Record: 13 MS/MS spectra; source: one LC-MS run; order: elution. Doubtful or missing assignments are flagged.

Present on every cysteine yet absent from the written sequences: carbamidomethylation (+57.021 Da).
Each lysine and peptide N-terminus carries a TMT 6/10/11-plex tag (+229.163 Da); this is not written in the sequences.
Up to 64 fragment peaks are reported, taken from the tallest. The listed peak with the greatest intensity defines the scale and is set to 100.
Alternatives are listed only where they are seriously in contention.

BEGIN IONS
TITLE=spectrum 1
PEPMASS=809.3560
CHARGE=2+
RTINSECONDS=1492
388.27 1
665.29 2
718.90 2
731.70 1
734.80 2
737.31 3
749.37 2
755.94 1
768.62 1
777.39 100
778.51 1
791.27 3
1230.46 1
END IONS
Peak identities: y4 = 388.27, b3 +M[Oxidation]CQ = 665.29, b7 = 1230.46
Best candidate: M[Oxidation]CQFCEEAAAR - low

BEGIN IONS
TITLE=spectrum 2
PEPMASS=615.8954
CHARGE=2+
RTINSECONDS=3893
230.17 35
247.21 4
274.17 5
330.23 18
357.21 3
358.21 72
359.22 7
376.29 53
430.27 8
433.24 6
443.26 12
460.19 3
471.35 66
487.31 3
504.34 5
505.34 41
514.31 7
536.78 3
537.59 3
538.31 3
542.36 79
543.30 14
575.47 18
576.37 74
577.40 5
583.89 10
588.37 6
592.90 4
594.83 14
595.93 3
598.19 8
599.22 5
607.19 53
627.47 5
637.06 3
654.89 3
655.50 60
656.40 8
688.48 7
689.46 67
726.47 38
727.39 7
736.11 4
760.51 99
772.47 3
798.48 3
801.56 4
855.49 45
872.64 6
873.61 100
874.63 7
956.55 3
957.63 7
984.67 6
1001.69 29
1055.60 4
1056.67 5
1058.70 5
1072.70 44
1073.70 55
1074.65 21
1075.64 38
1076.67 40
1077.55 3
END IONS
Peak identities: y1 +K = 376.29, y2 +E = 505.34, y3 +A = 576.37, y4 +L = 689.46, y5 +A = 760.51, y6 +L = 873.61, b1 +Q = 358.21, b2 +L = 471.35, b3 +A = 542.36, b4 +L = 655.50, b5 +A = 726.47, b6 +E = 855.49, y2-H2O = 487.31, a1 = 330.23, a2 = 443.26, a3 = 514.31, a4 = 627.47, parent-H2O^2 = 607.19, b3 isotope = 543.30, y3 isotope = 577.40, b4 isotope = 656.40, b5 isotope = 727.39, y6 isotope = 874.63
Best candidate: QLALAEK - very high
Error: +1.1 ppm
Matched intensity: 68%

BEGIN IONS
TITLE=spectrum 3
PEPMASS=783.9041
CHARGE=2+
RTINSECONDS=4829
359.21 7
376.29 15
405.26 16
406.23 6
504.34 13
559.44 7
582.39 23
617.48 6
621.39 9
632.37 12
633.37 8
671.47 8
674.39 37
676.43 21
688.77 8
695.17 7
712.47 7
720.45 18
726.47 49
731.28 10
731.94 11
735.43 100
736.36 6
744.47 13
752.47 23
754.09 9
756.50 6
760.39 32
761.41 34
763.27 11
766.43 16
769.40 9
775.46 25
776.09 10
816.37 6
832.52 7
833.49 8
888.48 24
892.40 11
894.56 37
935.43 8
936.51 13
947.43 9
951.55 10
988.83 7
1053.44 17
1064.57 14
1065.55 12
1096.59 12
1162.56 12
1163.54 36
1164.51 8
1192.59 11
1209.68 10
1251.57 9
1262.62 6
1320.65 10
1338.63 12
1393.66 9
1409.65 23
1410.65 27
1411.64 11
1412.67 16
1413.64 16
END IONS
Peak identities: y3 +VMR = 405.26, y6 +SQD = 735.43, y8 +SL = 935.43, y9 +E = 1064.57, y10 +V = 1163.54, y10^2 = 582.39, b4 = 632.37, b6 +SL = 832.52, b9 +SQD = 1162.56, y6-H2O^2 = 359.21, a2 = 376.29, y3 isotope = 406.23, y6 isotope = 736.36, y10 isotope = 1164.51
Best candidate: SSVESLSQDVMR - high
Error: +0.9 ppm
Matched intensity: 27%

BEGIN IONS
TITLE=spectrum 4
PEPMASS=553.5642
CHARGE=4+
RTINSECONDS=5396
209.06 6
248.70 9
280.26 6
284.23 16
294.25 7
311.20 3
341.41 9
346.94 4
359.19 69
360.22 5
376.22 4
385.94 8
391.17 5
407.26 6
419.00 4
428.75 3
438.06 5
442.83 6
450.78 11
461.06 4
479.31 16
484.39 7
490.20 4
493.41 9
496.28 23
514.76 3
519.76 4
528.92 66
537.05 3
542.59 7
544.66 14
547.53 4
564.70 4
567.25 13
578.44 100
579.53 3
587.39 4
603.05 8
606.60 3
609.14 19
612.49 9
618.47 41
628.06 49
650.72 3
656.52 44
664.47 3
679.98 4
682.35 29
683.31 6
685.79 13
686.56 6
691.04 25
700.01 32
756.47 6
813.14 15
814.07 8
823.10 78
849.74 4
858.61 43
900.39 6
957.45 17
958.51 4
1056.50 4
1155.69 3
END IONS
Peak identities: y3 +PSR = 359.19, y4 +H = 496.28, y4^2 = 248.70, y5 +A = 567.25, y5^2 = 284.23, y6 +D = 682.35, y7^2 +M = 407.26, y8 +S = 900.39, y8^2 = 450.78, y9 +G = 957.45, y9^2 = 479.31, y10 +V = 1056.50, y11^3 +V = 385.94, y13^2 +TA = 664.47, y16^2 +PSI = 813.14, b1 +K = 587.39, b1^2 = 294.25, b5^2 = 493.41, b8^2 +AVV = 628.06, b10^2 +GS = 700.01, b12^2 +MD = 823.10, b13^2 +A = 858.61, b14^3 +H = 618.47, b10-H2O^2 = 691.04, y10^2 or b6^2 = 528.92, y11^2 or b7^2 = 578.44, a2 or b9^2 = 656.52, y3 isotope = 360.22, y6 isotope = 683.31, y9 isotope = 958.51
Best candidate: KPSITAVVGSMDAHPSR - very high
Error: +1.3 ppm
Matched intensity: 80%

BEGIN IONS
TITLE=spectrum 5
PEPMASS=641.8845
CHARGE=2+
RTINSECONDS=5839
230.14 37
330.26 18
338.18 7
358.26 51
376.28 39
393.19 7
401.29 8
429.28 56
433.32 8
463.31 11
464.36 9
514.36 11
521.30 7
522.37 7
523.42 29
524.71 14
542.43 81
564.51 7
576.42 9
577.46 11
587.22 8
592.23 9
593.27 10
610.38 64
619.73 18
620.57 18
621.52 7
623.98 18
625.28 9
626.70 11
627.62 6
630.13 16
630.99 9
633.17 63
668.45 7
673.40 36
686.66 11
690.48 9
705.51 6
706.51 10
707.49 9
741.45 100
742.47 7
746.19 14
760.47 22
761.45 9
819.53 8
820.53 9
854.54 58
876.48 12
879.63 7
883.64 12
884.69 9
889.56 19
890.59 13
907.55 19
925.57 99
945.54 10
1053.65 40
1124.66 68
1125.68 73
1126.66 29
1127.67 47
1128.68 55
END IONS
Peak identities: y1 +K = 376.28, y2 +F = 523.42, y3 +S = 610.38, y4 +M = 741.45, y5 +I = 854.54, y6 +A = 925.57, y6^2 = 463.31, b1 +Q = 358.26, b2 +A = 429.28, b3 +I = 542.43, b4 +M = 673.40, b5 +S = 760.47, b6 +F = 907.55, b6-H2O = 889.56, a1 = 330.26, a2 = 401.29, a3 = 514.36, a6 = 879.63, parent-H2O^2 = 633.17, b5 isotope = 761.45, b6-H2O isotope = 890.59
Best candidate: QAIMSFK - very high
Error: +1.8 ppm
Matched intensity: 53%

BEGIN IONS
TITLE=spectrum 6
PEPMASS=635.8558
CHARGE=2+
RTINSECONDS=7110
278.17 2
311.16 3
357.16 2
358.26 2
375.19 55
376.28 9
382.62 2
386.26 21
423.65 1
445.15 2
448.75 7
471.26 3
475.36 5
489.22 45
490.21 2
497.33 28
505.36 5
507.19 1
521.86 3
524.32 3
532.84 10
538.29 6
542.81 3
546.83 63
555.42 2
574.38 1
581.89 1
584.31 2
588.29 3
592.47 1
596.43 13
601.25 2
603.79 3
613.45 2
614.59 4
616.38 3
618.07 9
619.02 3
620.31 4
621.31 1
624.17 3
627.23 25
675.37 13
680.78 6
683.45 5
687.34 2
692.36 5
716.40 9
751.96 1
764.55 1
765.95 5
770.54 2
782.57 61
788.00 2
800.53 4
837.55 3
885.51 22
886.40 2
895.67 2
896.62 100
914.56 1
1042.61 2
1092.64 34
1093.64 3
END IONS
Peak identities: y2 +VC = 278.17, y3 +P = 375.19, y4 +N = 489.22, y5 +V = 588.29, y6 +S = 675.37, y8 +PL = 885.51, b2 +GV = 386.26, b4 +PL = 596.43, b5 +S = 683.45, b6 +V = 782.57, b7 +N = 896.62, b9 +PV = 1092.64, y4-H2O = 471.26, y7-H2O = 770.54, b6-H2O = 764.55, a2 = 358.26, y3 isotope = 376.28, y4 isotope = 490.21, y8 isotope = 886.40, b9 isotope = 1093.64
Best candidate: GVPLSVNPVC - very high
Error: +1.3 ppm
Matched intensity: 61%

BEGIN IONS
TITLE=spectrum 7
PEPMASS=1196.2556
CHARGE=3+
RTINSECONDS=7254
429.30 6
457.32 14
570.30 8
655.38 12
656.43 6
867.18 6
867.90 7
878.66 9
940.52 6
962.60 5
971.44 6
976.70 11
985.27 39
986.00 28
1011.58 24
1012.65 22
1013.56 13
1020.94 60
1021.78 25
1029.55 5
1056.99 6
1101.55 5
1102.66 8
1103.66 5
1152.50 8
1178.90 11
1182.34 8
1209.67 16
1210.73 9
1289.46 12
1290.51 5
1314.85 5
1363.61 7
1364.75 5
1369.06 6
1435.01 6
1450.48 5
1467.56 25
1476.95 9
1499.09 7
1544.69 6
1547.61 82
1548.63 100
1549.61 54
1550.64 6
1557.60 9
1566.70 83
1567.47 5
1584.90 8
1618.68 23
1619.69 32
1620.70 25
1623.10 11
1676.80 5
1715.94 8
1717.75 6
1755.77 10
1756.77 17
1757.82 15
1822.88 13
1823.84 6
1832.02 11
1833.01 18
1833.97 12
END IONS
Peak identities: y10 = 1102.66, y13 +STC = 1450.48, y14 +P = 1547.61, y15 +A = 1618.68, y16 +H = 1755.77, y16^2 = 878.66, b2 +NL = 457.32, b4 +PT = 655.38, b7 +PTS = 940.52, b8 +A = 1011.58, b10 +PT = 1209.67, b13 +PGL = 1476.95, b16^2 +AQG = 867.18, b17 +V = 1832.02, b18^2 +H = 985.27, b30^2 = 1619.69, b16-NH3 = 1715.94, a2 = 429.30, y19^2 or b19^2 = 1020.94, b4 isotope = 656.43, y10 isotope = 1103.66, b10 isotope = 1210.73
Best candidate: NLPTPTSAPTPGLAQGVHAPSTCSYMEATASSR - high
Error: +1.5 ppm
Matched intensity: 38%

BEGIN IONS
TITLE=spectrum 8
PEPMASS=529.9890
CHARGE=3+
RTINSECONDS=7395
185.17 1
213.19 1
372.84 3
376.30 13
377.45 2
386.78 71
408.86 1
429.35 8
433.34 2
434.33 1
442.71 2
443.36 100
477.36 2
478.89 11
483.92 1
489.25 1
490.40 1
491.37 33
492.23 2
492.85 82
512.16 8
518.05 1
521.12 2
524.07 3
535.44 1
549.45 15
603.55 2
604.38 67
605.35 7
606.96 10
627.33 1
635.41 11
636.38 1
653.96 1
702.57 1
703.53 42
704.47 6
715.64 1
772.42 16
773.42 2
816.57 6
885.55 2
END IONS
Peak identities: y1 +K = 376.30, y2 +D = 491.37, y3 +I = 604.38, y4 +V = 703.53, y5 +L = 816.57, y6^2 +H = 477.36, b3 +YLE = 635.41, b4 +H = 772.42, b4^2 = 386.78, b5 +L = 885.55, b5^2 = 443.36, b6^2 +V = 492.85, b7^2 +I = 549.45, b8^2 +D = 606.96, parent-H2O^3 = 524.07, y1 isotope = 377.45, y2 isotope = 492.23, y3 isotope = 605.35, b3 isotope = 636.38, y4 isotope = 704.47, b4 isotope = 773.42
Best candidate: YLEHLVIDK - very high
Error: +0.9 ppm
Matched intensity: 90%

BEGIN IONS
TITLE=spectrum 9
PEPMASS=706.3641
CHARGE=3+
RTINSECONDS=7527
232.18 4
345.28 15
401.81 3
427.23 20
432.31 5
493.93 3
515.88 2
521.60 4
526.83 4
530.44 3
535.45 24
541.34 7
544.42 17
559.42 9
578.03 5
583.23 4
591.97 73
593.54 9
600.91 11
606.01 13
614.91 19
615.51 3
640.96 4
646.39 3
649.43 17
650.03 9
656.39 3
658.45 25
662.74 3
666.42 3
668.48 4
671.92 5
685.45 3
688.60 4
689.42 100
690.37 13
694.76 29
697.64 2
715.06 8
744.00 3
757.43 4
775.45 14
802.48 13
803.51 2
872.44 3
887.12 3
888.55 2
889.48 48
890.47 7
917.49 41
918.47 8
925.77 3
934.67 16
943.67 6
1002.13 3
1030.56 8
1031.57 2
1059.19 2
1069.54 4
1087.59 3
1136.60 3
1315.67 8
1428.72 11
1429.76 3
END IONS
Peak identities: y2 +GR = 232.18, y3 +I = 345.28, y4 +S = 432.31, y6 +PC = 689.42, y7 +L = 802.48, y7^2 = 401.81, y8 +D = 917.49, y9 +L = 1030.56, y9^2 = 515.88, y11^2 +PT = 614.91, y12^2 +N = 671.92, b3 +ESI = 559.42, b4 +S = 646.39, b5 +E = 775.45, b6 +N = 889.48, b8 +PT = 1087.59, b8^2 = 544.42, b9^2 +L = 600.91, b10 +D = 1315.67, b10^2 = 658.45, b11 +L = 1428.72, b11^2 = 715.06, b14^2 +PCS = 887.12, b15^2 +I = 943.67, y11-H2O^2 = 606.01, b3-H2O = 541.34, b5-H2O = 757.43, b6-NH3 = 872.44, b8-H2O = 1069.54, b8-H2O^2 = 535.45, b9-H2O^2 = 591.97, b10-H2O^2 = 649.43, b15-H2O^2 = 934.67, y6 isotope = 690.37, y7 isotope = 803.51, b6 isotope = 890.47, y8 isotope = 918.47, y9 isotope = 1031.57, b11 isotope = 1429.76
Best candidate: ESISENPTLDLPCSIGR - very high
Error: +1.5 ppm
Matched intensity: 81%

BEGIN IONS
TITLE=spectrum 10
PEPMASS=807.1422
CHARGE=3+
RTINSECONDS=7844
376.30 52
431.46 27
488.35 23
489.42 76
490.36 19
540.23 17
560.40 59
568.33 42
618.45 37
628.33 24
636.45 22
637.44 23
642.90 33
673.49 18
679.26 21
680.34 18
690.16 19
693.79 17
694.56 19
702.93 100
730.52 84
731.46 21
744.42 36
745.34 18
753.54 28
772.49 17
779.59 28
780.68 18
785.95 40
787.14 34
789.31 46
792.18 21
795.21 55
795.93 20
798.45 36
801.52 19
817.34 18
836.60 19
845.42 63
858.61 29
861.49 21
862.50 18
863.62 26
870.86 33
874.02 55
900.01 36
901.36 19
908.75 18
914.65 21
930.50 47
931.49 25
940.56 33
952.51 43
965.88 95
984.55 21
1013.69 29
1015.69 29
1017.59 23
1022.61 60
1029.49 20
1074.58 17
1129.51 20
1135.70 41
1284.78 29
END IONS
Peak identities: y1 +K = 376.30, y2 +L = 489.42, y3 +A = 560.40, y4 +L = 673.49, y5 +G = 730.52, y6 +A = 801.52, y7 +L = 914.65, y8 +T = 1015.69, y11 +PGD = 1284.78, y11^2 = 642.90, y17^2 = 1017.59, b3 +RLE = 628.33, b7 = 1135.70, b7^2 = 568.33, b10^2 +PGD = 702.93, b11^2 +T = 753.54, b13^2 +LA = 845.42, b14^2 +G = 874.02, b15^2 +L = 930.50, b16^2 +A = 965.88, b17^2 +L = 1022.61, b9-H2O^2 = 636.45, b11-H2O^2 = 744.42, b13-H2O^2 = 836.60, b17-H2O^2 = 1013.69, y2 isotope = 490.36, y5 isotope = 731.46
Best candidate: RLEHQLEPGDTLAGLALK - very high
Error: +2.0 ppm
Matched intensity: 55%

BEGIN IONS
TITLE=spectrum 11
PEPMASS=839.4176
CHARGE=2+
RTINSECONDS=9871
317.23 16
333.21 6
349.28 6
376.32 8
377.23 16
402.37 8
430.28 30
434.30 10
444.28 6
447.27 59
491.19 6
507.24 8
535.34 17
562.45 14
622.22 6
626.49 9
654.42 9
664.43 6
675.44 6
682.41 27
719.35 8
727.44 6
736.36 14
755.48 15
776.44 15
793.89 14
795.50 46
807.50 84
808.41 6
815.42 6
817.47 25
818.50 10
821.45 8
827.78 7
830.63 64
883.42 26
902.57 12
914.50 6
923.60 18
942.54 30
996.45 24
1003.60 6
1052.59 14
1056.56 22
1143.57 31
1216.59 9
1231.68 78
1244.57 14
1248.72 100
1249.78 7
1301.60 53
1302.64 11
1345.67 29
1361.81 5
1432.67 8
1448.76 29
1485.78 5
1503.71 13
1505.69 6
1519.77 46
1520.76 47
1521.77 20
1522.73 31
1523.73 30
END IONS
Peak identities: y3 +SAR = 333.21, y5 +CE = 622.22, y6 +N = 736.36, y7 +F = 883.42, y8 +L = 996.45, y9 +F = 1143.57, y10 +T = 1244.57, y11 +G = 1301.60, b1 +F = 377.23, b2 +G = 434.30, b3 +T = 535.34, b4 +F = 682.41, b5 +L = 795.50, b6 +F = 942.54, b7 +N = 1056.56, b8 +C = 1216.59, b9 +E = 1345.67, b10 +S = 1432.67, b11 +A = 1503.71, y4-H2O = 444.28, y6-NH3 = 719.35, b4-H2O = 664.43, b11-H2O = 1485.78, a1 = 349.28, a3 = 507.24, a4 = 654.42, a6 = 914.50, parent-H2O^2 = 830.63, y11 isotope = 1302.64
Best candidate: FGTFLFNCESAR - very high
Error: +1.4 ppm
Matched intensity: 40%

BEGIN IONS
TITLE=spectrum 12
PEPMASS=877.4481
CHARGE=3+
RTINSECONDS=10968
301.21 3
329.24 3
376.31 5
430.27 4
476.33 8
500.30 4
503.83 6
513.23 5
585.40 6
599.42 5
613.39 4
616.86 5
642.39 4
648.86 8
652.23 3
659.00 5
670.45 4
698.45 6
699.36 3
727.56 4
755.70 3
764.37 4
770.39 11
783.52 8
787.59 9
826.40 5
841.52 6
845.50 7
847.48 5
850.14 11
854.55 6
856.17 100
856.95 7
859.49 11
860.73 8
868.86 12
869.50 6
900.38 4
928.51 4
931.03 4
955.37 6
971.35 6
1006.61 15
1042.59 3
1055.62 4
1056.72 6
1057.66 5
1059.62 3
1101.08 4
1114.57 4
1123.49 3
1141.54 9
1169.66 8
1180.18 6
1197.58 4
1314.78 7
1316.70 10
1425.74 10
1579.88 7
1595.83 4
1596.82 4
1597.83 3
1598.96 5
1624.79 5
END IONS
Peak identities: y4 = 513.23, y5 +E = 642.39, y6 +Q = 770.39, y7 +V = 869.50, y8 +H = 1006.61, y8^2 = 503.83, y9 +Y = 1169.66, y9^2 = 585.40, y10 +F = 1316.70, y10^2 = 659.00, y17^2 = 1101.08, b2 +SL = 430.27, b7 = 1114.57, b9 +TV = 1314.78, b11 +FY = 1624.79, b13^2 +HV = 931.03, b15^2 +QE = 1059.62, b16^2 +Q = 1123.49, b17^2 +L = 1180.18, b8-H2O = 1197.58, b9-H2O^2 = 648.86
Best candidate: SLPM[Oxidation]NYYTVFYHVQEQLPR - very high
Error: +0.9 ppm
Matched intensity: 27%

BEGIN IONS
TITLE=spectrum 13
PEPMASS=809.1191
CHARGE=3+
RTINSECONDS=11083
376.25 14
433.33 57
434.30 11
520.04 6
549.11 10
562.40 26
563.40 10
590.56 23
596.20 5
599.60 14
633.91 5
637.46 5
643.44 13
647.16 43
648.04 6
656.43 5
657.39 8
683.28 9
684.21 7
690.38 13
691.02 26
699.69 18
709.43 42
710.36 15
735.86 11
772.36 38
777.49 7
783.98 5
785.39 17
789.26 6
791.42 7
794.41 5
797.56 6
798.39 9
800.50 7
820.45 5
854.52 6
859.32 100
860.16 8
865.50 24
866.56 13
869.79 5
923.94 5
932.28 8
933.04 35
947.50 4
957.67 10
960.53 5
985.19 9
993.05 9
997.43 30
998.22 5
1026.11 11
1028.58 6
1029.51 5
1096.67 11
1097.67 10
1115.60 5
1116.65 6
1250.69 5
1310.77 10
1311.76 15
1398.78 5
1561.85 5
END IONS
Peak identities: y1 +K = 376.25, y2 +G = 433.33, y3 +E = 562.40, y4 +F = 709.43, y6 +GV = 865.50, y7 +Y = 1028.58, y8 +S = 1115.60, b4 = 643.44, b8 = 1096.67, b9^2 +T = 599.60, b10 +L = 1310.77, b11^2 +S = 699.69, b14^2 +YGV = 859.32, y5-NH3 = 791.42, y10-H2O = 1311.76, b9-H2O^2 = 590.56, b10-H2O^2 = 647.16, b11-H2O^2 = 690.38, b13-H2O^2 = 800.50, b7 or b16^2 = 997.43, y2 isotope = 434.30, y3 isotope = 563.40, y4 isotope = 710.36, y6 isotope = 866.56, y7 isotope = 1029.51
Best candidate: TAQLPEQVTLSYGVFEGK - very high
Error: +2.0 ppm
Matched intensity: 60%

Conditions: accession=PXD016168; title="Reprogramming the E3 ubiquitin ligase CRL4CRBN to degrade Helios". Origin (species): Homo sapiens. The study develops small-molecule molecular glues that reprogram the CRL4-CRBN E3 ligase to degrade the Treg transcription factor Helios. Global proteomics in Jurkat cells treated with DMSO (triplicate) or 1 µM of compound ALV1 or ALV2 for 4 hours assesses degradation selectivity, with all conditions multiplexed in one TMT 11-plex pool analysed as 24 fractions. Experimental condition: run type: fraction series; strain: Jurkat; material: cells; health: T-cell acute lymphoblastic leukemia cell line; time: 4 hours; tmt channels: vehicle (DMSO) x3, ALV1 1 µM, ALV2 1 µM; fraction: 7. Cleavage enzyme: trypsin. The instrument in this experiment was Orbitrap Fusion Lumos; ions were fragmented by CID. Fragment masses are of low resolution, good to about 0.5 m/z.